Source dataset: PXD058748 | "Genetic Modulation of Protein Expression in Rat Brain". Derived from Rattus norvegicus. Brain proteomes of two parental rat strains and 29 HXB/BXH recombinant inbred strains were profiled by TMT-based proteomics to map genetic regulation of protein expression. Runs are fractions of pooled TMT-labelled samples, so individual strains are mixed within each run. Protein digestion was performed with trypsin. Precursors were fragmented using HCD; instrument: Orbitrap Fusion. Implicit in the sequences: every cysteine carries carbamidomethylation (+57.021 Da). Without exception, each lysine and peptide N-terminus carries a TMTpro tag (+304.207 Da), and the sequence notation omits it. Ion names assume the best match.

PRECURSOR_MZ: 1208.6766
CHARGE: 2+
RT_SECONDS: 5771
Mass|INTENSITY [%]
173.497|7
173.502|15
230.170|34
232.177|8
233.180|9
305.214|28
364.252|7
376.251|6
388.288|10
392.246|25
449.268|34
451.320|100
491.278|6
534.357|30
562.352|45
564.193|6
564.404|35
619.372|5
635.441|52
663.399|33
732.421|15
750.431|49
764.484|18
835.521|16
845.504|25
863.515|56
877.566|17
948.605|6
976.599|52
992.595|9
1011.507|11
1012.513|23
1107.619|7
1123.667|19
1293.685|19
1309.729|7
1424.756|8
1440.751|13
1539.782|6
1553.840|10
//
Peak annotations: 451.32 y1 | 564.40 y2 | 635.44 y3 | 764.48 y4 | 877.57 y5 | 992.60 y6 | 1107.62 y7 | 1293.69 y9 | 1440.75 y10 | 1553.84 y11 | 392.25 b1 | 449.27 b2 | 562.35 b3 | 663.40 b4 | 750.43 b5 | 863.52 b6 | 976.60 b7 | 1123.67 b8 | 1309.73 b10 | 1424.76 b11 | 1539.78 b12 | 732.42 b5-H2O | 845.50 b6-H2O | 364.25 a1 | 534.36 a3 | 835.52 a6 | 948.61 a7 | 305.21 tag ion
Hits:
1. SGITSLLFGEDDLEALK [0.99]
Modified residues: only the fixed ones | Monoisotopic mass: 2415.3394 Da | Matched intensity: 84% | Bond coverage: 15 of 16 | Measured neutral mass: 2415.339 Da | Order taken from the database: G9-E10